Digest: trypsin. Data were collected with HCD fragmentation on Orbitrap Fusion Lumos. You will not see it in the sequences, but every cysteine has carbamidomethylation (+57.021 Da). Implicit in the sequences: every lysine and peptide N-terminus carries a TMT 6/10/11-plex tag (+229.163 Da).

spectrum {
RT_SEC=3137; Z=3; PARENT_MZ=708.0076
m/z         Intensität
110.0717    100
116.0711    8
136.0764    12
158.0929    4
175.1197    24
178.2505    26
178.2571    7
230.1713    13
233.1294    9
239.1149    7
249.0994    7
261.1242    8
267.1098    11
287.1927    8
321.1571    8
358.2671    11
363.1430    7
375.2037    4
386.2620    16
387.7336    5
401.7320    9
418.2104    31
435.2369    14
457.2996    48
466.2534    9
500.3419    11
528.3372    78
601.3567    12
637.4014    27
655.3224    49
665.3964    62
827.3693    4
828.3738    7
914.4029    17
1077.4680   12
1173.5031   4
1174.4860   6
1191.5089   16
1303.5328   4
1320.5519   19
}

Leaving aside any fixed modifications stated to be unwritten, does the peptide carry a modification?
No, none to report.

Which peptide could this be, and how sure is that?
GVAAHHENYSGDGYPYR (99%)

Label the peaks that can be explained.
110.0717 (imm H) | 136.0764 (imm Y) | 158.0929 (y1-17) | 175.1197 (y1) | 230.1713 (intact tag) | 233.1294 (internal YP-28) | 239.1149 (internal HE-28) | 249.0994 (internal HE-18) | 261.1242 (internal YP) | 267.1098 (internal HE) | 287.1927 (b1) | 321.1571 (y2-17) | 358.2671 (a2) | 386.2620 (b2) | 401.7320 (b6(2+)) | 418.2104 (y3-17) | 435.2369 (y3) | 457.2996 (b3) | 466.2534 (b7(2+)) | 500.3419 (a4) | 528.3372 (b4) | 637.4014 (a5) | 655.3224 (y5) | 665.3964 (b5) | 827.3693 (y7) | 914.4029 (y8) | 1077.4680 (y9) | 1173.5031 (y10-18) | 1174.4860 (y10-17) | 1191.5089 (y10) | 1303.5328 (y11-17) | 1320.5519 (y11)

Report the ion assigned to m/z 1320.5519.
m/z 1320.5519 = y11; the last 11 residues (ENYSGDGYPYR), charge 1+.